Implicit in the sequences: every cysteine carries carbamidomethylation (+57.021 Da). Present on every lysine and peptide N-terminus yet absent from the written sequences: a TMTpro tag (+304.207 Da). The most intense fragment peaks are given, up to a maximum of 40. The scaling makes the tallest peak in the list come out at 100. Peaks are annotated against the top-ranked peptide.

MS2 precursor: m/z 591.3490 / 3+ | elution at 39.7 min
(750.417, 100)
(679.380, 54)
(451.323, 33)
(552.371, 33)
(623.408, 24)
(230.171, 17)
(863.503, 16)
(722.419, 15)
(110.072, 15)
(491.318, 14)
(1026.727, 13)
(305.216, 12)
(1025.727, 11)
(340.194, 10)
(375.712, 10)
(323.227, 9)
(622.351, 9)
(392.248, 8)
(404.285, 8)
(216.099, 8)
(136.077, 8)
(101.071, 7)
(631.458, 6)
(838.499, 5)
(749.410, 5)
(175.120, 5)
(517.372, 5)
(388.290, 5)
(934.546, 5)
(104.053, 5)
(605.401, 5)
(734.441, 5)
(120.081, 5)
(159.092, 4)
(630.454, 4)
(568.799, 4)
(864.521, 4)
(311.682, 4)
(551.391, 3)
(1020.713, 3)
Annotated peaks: 451.323 y1 +K, 552.371 y2 +T, 623.408 y3 +A, 838.499 y5 +SQ, 392.248 b1 +S, 491.318 b2 +V, 679.380 b4 +MG, 750.417 b5 +A, 863.503 b6 +L, 934.546 b7 +A, 605.401 y3-H2O, 734.441 y4-NH3, 722.419 a5, 216.099 internal SQ, 101.071 Imm-Q, 104.053 Imm-M, 305.216 tag ion
First choice: SVMGALASQATK
Probability: 99%
Competing matches: -
Calculated mass: 1771.0159 Da
Explained intensity: 68%
Backbone bonds with an ion: 9 of 11
From protein: 26S proteasome non-ATPase regulatory subunit 4 (Psmd4, O35226)
Residues: 353-364
Protein's organism: Mus musculus
Neutral mass: 1771.025 Da

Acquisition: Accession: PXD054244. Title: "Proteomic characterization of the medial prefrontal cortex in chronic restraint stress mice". Derived from Mus musculus. Sample details: material: medial prefrontal cortex. The proteins were cleaved with trypsin. Tandem mass spectra were obtained on Orbitrap Fusion Lumos.